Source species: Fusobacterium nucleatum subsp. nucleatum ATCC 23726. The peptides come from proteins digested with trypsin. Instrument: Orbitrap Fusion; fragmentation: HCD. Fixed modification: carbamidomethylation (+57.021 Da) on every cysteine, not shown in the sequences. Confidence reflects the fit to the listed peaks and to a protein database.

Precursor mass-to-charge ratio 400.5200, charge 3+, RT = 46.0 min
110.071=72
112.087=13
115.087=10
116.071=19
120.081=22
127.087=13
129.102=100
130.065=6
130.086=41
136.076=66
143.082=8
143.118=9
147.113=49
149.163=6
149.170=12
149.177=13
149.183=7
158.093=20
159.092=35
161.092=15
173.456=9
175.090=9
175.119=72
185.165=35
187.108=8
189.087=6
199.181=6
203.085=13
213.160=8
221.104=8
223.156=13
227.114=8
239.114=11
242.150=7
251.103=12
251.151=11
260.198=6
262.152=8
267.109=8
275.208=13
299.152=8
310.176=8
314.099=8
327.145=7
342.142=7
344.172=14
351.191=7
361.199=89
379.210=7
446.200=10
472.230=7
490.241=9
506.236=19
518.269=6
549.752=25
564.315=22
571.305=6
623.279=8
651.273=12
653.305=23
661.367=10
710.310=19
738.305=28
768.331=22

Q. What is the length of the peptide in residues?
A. Number of residues: 9.

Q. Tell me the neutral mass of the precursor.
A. The calculation (m/z − 1.00728) × 3 returns 1198.538 Da.

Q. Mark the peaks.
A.
m/z 175.119: y(1)
m/z 361.199: y(2)
m/z 490.241: y(3)
m/z 653.305: y(4)
m/z 768.331: y(5)
m/z 506.236: y(7)²⁺
m/z 549.752: y(8)²⁺
m/z 189.087: b(2)
m/z 710.310: b(6)
m/z 158.093: y(1)-NH3
m/z 344.172: y(2)-NH3
m/z 472.230: y(3)-H2O
m/z 161.092: a(2)
m/z 446.200: SSRD internal
m/z 112.087: imm(R-NH3)
m/z 136.076: imm(Y)
m/z 159.092: imm(W)

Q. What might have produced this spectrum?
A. TSSRDYEWR
Match probability: 99%

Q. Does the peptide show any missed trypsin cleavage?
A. Missed cleavages: 1; C-terminal to R4.

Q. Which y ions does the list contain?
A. y1, y2, y3, y4, y5, y7 and y8.

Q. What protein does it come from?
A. Organic solvent tolerance protein OstA (HMPREF0397_0253, D5RAL8), residues 1114 to 1122.